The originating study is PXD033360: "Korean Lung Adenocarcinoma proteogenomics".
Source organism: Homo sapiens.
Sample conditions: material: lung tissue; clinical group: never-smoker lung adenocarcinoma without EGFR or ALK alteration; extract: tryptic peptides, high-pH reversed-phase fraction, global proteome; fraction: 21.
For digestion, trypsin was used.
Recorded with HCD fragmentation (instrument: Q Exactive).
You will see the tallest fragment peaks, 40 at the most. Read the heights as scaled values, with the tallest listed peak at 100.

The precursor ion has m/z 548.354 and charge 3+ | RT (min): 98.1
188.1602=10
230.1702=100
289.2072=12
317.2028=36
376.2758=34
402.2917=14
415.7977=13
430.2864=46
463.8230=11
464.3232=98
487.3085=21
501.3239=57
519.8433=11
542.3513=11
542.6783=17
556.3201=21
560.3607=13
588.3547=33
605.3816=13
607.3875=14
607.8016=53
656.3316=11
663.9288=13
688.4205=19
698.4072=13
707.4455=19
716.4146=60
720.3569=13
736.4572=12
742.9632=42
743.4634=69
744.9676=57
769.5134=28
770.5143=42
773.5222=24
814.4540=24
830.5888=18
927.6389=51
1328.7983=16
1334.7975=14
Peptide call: [TMT6plex]-SLGTQPPK[TMT6plex]K[TMT6plex]
Confidence: firm
Mods: a TMT 6/10/11-plex tag on the N-terminus, a TMT 6/10/11-plex tag on K8 and a TMT 6/10/11-plex tag on K9
Bonds covered: 7 of 8
From protein: Nucleolar and coiled-body phosphoprotein 1 (NOLC1, Q14978)
Organism: Homo sapiens
Stretches of unproven order: P7-K8
Peak labels:
230.1702 → intact tag
464.3232 → y4++
716.4146 → b5+
927.6389 → y4+
430.2864 → b2+
317.2028 → b1+
376.2758 → y1+
588.3547 → b4+
487.3085 → b3+
688.4205 → a5+
830.5888 → y3+
542.6783 → parent-NH3+++
607.3875 → y7++
402.2917 → a2+
415.7977 → y3++
663.9288 → y8++
698.4072 → b5-H2O+
560.3607 → a4+
289.2072 → a1+
519.8433 → y5-NH3++
542.3513 → parent-H2O+++